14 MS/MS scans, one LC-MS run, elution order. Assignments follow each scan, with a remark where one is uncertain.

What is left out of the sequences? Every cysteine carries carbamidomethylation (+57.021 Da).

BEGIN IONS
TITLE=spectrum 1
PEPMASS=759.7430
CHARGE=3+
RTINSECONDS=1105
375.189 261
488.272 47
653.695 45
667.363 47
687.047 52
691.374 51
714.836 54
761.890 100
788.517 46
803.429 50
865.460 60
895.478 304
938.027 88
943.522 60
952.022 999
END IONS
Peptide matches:
- LLNKEHEKAEDSKPVAIPATS | about even
Peak annotations: 952.022 -> b17^2 | 895.478 -> b16^2 | 375.189 -> y4 | 761.890 -> b13^2 | 488.272 -> y5

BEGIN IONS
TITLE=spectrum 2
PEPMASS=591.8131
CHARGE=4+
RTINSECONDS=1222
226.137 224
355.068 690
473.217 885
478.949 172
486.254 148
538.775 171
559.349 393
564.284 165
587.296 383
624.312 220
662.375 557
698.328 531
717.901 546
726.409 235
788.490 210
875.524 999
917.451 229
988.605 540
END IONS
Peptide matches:
- KPSCPQQSQSTFLSTKPTTIK | highly likely
Peak annotations: 875.524 -> y8 | 473.217 -> b4 | 662.375 -> y12^2 | 717.901 -> y13-17^2 | 988.605 -> y9 | 698.328 -> b6 | 559.349 -> y5 | 726.409 -> y13^2 | 788.490 -> y7

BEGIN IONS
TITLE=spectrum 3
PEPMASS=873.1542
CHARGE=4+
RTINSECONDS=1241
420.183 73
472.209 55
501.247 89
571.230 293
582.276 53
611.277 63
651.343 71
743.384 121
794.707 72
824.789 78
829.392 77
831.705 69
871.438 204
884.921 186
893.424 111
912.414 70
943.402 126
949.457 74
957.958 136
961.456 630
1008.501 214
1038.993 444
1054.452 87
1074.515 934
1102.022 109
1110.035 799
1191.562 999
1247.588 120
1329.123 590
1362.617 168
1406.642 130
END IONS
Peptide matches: unknown

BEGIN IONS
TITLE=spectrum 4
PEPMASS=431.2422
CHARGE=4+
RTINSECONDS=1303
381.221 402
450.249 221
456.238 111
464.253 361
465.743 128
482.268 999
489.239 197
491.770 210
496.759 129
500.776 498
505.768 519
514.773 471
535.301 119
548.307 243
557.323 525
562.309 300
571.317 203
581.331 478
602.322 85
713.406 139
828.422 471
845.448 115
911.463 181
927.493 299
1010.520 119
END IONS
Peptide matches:
- IEREGKDVTIVTFSK | highly likely
Peak annotations: 482.268 -> y4 | 505.768 -> b9-18^2 | 581.331 -> y5 | 828.422 -> b7 | 514.773 -> b9^2 | 381.221 -> b3-18 | 464.253 -> b8^2 | 562.309 -> b10-18^2 | 927.493 -> b8 | 571.317 -> b10^2 | 713.406 -> b6 | 1010.520 -> b9-18

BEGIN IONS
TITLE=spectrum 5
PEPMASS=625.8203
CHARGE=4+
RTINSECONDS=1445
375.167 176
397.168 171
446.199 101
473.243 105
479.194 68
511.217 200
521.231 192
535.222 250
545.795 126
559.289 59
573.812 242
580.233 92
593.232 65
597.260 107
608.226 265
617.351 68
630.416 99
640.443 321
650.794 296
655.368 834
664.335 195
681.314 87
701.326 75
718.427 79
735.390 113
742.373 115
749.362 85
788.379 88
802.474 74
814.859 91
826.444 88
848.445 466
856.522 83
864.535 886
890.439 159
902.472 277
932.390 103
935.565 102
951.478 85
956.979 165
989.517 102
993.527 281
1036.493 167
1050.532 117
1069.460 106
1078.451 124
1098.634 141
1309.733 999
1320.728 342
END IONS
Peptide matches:
- CVHNNPQGGNLPNYAPHSAIVLK | highly likely
Peak annotations: 1309.733 -> y12 | 864.535 -> y8 | 655.368 -> y12^2 | 608.226 -> b5-17 | 511.217 -> b4 | 375.167 -> int. PNY | 397.168 -> b3 | 1098.634 -> y10 | 1078.451 -> b10 | 935.565 -> y9 | 630.416 -> y6

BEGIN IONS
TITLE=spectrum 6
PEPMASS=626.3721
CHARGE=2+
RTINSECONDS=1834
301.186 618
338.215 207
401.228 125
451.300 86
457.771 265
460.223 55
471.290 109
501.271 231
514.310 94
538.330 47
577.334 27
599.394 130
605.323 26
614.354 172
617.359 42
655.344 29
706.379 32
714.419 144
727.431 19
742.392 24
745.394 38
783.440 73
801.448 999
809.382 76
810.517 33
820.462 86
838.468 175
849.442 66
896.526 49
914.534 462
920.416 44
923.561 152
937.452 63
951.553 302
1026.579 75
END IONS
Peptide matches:
- [Gln->pyro-Glu]-QLIISDKGLPGK | almost certain
Peak annotations: 801.448 -> y8 | 301.186 -> y3 | 914.534 -> y9 | 951.553 -> b9 | 457.771 -> y9^2 | 838.468 -> b8 | 923.561 -> a9 | 714.419 -> y7 | 599.394 -> y6 | 401.228 -> y8^2 | 471.290 -> y5 | 514.310 -> y10^2 | 820.462 -> b8-18 | 451.300 -> b4 | 783.440 -> y8-18 | 896.526 -> y9-18 | 538.330 -> b5 | 617.359 -> parent-18^2

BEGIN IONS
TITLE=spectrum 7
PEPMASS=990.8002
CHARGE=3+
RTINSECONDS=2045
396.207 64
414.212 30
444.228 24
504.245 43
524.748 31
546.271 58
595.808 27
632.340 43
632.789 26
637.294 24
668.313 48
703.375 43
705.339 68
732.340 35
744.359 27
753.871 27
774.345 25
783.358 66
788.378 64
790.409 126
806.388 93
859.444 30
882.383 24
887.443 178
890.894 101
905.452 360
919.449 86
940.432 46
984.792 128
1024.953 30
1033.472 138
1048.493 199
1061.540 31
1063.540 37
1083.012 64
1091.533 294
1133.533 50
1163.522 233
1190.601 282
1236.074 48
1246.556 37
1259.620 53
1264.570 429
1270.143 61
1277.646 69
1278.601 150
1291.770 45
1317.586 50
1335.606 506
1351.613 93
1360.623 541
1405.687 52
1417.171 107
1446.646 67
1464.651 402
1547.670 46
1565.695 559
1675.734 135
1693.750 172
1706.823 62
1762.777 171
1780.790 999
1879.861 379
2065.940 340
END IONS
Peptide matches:
- HLYSGFTVWVSQTEATDEESAKEEAR | almost certain
Peak annotations: 1780.790 -> y16 | 1565.695 -> y14 | 1360.623 -> y24^2 | 1335.606 -> y12 | 1264.570 -> y11 | 1464.651 -> y13 | 1879.861 -> y17 | 905.452 -> b8 | 2065.940 -> y18 | 1091.533 -> b9 | 1190.601 -> b10 | 1163.522 -> y10 | 1048.493 -> y9 | 887.443 -> b8-18 | 1693.750 -> y15 | 1762.777 -> y16-18 | 1033.472 -> y18^2 | 1675.734 -> y15-18 | 984.792 -> parent-18^3 | 790.409 -> y7 | 1417.171 -> y25^2 | 890.894 -> y16^2 | 1351.613 -> y24-18^2 | 806.388 -> b7 | 919.449 -> y8 | 1277.646 -> b11 | 705.339 -> b6 | 1446.646 -> y13-18 | 783.358 -> y14^2 | 1083.012 -> y19^2 | 396.207 -> b3-18 | 788.378 -> b7-18 | 1706.823 -> b15 | 546.271 -> b9^2 | 1259.620 -> b11-18 | 1405.687 -> b12 | 1133.533 -> y20^2 | 1317.586 -> y12-18 | 668.313 -> y12^2 | 940.432 -> y17^2 | 632.340 -> y5 | 504.245 -> y4 | 703.375 -> y6 | 1063.540 -> a9 | 1246.556 -> y11-18 | 524.748 -> y9^2 | 1024.953 -> y18-17^2 | 414.212 -> b3 | 595.808 -> b10^2 | 753.871 -> b13^2 | 632.789 -> y11^2 | 774.345 -> y14-18^2 | 444.228 -> b8-18^2 | 882.383 -> y16-17^2

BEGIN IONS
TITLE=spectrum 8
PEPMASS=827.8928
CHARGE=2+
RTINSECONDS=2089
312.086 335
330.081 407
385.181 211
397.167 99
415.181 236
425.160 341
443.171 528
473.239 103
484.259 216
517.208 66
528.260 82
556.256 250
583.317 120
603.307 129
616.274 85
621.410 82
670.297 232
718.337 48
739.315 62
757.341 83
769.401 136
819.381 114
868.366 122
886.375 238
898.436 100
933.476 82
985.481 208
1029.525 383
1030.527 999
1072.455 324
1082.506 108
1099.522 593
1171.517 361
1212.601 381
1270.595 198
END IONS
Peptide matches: not identified

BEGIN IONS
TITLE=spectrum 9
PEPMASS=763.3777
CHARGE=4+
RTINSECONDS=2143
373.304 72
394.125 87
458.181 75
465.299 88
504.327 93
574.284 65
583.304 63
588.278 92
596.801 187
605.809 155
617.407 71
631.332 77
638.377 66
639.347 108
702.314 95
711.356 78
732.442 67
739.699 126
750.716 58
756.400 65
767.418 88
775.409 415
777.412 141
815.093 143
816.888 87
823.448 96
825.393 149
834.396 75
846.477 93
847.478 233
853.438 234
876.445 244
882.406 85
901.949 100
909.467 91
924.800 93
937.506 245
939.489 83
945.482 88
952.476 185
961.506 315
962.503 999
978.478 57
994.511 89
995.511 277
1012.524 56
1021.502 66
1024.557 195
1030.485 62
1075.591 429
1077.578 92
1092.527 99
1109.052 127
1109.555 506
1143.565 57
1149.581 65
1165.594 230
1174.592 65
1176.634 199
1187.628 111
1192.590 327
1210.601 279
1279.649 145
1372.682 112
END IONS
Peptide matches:
- YDDVDLITIRENTEGEYSGLEHQVVR | highly likely
Peak annotations: 853.438 -> y22^3 | 1165.594 -> y20^2 | 1024.557 -> y9 | 1279.649 -> y22^2 | 815.093 -> y21^3 | 1109.052 -> y19^2 | 739.699 -> y19^3 | 1187.628 -> y10 | 924.800 -> y24^3 | 767.418 -> y6 | 394.125 -> b3 | 834.396 -> b7 | 638.377 -> y5

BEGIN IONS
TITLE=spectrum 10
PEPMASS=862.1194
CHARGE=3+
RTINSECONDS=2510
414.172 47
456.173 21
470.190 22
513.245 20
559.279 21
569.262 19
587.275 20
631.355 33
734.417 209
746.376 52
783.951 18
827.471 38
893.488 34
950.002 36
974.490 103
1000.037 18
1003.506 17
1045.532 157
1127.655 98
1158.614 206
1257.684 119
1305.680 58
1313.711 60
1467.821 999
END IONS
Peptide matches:
- LDDGSVVNMSVPIVLAIDDEQKAR | highly likely
Peak annotations: 1467.821 -> y13 | 734.417 -> y13^2 | 1158.614 -> y10 | 1045.532 -> y9 | 1257.684 -> y11 | 974.490 -> y8 | 746.376 -> y6 | 827.471 -> y15^2 | 950.002 -> y17^2 | 631.355 -> y5 | 470.190 -> b5-18 | 587.275 -> b6 | 569.262 -> b6-18 | 783.951 -> y14^2

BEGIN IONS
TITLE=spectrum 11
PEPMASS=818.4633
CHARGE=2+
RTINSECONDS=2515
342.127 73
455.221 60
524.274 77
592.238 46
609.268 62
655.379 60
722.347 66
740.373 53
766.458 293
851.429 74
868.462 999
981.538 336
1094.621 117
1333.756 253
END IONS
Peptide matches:
- SLVNQLIPSYNFLK | about even
Peak annotations: 868.462 -> y7 | 981.538 -> y8 | 1094.621 -> y9 | 524.274 -> b5-18 | 851.429 -> y7-17 | 722.347 -> int. PSYNFL | 609.268 -> int. PSYNF | 655.379 -> b6

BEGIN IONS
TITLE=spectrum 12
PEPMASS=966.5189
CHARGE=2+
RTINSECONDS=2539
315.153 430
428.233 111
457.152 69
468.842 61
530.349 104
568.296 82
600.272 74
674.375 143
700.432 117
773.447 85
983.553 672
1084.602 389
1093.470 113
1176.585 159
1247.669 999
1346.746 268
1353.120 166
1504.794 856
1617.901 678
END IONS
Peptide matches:
- WQIGTVYTPADAVAQALK | highly likely
Peak annotations: 1247.669 -> y12 | 1504.794 -> y15 | 1617.901 -> y16 | 983.553 -> y10 | 1084.602 -> y11 | 1346.746 -> y13 | 700.432 -> y7 | 428.233 -> b3 | 568.296 -> b5-18

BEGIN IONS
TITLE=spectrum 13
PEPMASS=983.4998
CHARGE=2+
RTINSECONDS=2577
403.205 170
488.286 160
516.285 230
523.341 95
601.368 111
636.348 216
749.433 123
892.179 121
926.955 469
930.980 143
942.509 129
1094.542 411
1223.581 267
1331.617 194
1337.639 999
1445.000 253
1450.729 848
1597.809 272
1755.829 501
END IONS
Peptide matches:
- LPTGFINESEEIFSGAVR | almost certain
Peak annotations: 1337.639 -> y12 | 1450.729 -> y13 | 1755.829 -> y16 | 926.955 -> y17^2 | 1094.542 -> y10 | 1597.809 -> y14 | 1223.581 -> y11 | 516.285 -> b5 | 636.348 -> y6 | 488.286 -> a5 | 749.433 -> y7

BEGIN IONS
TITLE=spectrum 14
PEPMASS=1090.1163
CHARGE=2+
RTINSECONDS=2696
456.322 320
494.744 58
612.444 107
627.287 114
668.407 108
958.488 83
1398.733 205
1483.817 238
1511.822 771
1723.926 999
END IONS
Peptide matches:
- RGGSPGDLFAVIEVIPDPVLK | highly likely
Peak annotations: 1723.926 -> b17 | 1511.822 -> b15 | 456.322 -> y4 | 1398.733 -> b14 | 627.287 -> b7 | 668.407 -> y6 | 958.488 -> b10

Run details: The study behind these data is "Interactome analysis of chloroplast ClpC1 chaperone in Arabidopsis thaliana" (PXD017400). In terms of species, the sample is from Arabidopsis thaliana. Strep-Tactin XT affinity purification, SDS-PAGE, 6 gel slices per lane, in-gel trypsin digestion, nanoLC C18 100 min gradient, Q Exactive data-dependent MS/MS. Enzymatic digestion was performed using trypsin. Instrument: Q Exactive.